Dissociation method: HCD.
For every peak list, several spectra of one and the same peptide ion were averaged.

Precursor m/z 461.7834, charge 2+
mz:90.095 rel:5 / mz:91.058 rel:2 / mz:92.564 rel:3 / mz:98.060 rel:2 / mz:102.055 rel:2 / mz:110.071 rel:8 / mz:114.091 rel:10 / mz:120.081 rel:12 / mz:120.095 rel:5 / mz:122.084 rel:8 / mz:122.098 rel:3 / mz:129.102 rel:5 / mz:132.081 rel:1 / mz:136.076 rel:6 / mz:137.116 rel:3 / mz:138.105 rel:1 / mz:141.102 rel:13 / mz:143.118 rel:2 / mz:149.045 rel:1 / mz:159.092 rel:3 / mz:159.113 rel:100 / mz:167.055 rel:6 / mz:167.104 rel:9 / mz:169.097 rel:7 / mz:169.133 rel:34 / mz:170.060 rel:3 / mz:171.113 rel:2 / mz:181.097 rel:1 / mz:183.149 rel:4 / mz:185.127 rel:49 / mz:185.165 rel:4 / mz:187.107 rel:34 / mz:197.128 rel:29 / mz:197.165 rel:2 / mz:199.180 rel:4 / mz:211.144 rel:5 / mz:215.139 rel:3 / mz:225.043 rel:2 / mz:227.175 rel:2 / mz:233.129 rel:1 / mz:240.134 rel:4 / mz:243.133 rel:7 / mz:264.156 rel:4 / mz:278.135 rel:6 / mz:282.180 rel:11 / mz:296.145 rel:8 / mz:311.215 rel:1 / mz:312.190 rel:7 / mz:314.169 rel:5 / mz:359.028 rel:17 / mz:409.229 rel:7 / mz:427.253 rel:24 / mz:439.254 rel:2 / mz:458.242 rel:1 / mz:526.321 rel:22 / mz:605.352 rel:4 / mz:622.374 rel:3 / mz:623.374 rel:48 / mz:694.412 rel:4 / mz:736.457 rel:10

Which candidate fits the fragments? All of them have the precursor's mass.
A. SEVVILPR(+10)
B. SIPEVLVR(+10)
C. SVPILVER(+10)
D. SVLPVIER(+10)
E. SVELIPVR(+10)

Option D. Ion types: b and y; matched: 2 for A, 1 for B, 5 for C, 8 for D and 3 for E.

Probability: 99%
Fragment annotation:
ion	m/z
E immonium	102.06
a2	159.11
b2-H2O	169.10
int(PV-CO)	169.13
int(LP-CO)	183.15
y1	185.13
b2	187.11
int(PV)	197.13
int(LP)	211.14
int(IE-CO)	215.14
int(IE)	243.13
b3-H2O	282.18
y5++	312.19
y2	314.17
y3	427.25
int(PVIE)	439.25
y4	526.32
y5	623.37
y6	736.46